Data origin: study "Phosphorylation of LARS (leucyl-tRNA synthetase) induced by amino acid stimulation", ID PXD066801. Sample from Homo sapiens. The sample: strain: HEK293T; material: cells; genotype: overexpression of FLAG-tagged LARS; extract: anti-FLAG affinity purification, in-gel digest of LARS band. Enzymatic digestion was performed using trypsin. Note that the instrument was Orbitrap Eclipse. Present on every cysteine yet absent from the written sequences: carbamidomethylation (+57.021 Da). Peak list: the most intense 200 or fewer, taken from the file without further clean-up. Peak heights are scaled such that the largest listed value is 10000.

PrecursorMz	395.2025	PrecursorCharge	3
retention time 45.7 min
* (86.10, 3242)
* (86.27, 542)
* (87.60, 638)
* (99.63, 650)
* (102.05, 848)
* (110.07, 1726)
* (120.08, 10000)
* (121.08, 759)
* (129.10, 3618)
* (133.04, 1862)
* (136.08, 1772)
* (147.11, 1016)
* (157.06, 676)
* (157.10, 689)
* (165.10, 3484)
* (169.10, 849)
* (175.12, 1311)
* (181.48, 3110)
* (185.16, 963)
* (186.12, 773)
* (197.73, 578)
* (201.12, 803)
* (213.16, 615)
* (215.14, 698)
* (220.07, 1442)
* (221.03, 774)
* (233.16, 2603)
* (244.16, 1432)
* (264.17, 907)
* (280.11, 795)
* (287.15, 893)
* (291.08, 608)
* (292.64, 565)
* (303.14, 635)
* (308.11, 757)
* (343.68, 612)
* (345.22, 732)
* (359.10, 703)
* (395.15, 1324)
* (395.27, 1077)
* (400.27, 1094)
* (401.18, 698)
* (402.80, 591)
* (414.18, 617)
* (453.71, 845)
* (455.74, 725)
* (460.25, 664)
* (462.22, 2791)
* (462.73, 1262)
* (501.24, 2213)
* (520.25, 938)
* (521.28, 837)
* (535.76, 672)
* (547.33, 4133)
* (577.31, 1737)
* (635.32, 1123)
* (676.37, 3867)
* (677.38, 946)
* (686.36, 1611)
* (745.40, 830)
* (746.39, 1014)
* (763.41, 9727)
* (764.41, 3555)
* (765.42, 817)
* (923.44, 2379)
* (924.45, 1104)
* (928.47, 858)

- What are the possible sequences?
  LFCSEFRPK [0.99]

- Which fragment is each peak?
  86.10 -> L/I immonium; 102.05 -> E immonium; 120.08 -> F immonium; 121.08 -> F immonium isotope; 129.10 -> y1-H2O; 133.04 -> C(cam) immonium; 147.11 -> y1; 233.16 -> a2; 244.16 -> y2; 280.11 -> internal FC-CO; 308.11 -> internal FC; 400.27 -> y3; 453.71 -> y7-NH3 2+; 462.22 -> y7 2+; 462.73 -> y7 2+ isotope; 520.25 -> internal SEFR; 535.76 -> y8 2+; 547.33 -> y4; 676.37 -> y5; 677.38 -> y5 isotope; 745.40 -> y6-H2O; 746.39 -> y6-NH3; 763.41 -> y6; 764.41 -> y6 isotope; 765.42 -> y6 2nd isotope; 923.44 -> y7; 924.45 -> y7 isotope